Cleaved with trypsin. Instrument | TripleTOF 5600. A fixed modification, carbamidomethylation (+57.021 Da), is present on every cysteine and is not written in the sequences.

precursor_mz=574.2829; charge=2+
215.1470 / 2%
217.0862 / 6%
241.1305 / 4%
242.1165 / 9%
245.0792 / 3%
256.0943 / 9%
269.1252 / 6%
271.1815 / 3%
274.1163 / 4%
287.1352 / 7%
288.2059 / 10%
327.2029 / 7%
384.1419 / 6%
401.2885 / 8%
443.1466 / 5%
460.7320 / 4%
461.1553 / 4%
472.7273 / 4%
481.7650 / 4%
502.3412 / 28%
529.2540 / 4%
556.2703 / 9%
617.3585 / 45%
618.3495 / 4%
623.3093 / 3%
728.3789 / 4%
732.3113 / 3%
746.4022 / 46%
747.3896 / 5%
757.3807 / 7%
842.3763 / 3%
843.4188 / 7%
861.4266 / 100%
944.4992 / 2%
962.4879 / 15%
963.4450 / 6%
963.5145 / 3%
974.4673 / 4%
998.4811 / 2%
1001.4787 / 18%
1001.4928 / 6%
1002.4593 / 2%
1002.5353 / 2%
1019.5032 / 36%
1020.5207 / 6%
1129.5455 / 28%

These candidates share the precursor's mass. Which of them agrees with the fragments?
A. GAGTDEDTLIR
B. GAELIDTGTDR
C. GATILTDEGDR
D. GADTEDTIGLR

Answer: A (GAGTDEDTLIR). Ion types: b and y; matched: 9 for A, 2 for B, 1 for C and 2 for D.

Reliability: 99%
Matched peaks: 288.2059 is y2; 401.2885 is y3; 502.3412 is y4; 617.3585 is y5; 746.4022 is y6; 861.4266 is y7; 962.4879 is y8; 1019.5032 is y9; 287.1352 is b4; 271.1815 is y2-NH3; 843.4188 is y7-H2O; 1001.4928 is y9-H2O; 1002.4593 is y9-NH3; 269.1252 is b4-H2O; 245.0792 is int DE; 461.1553 is int TDED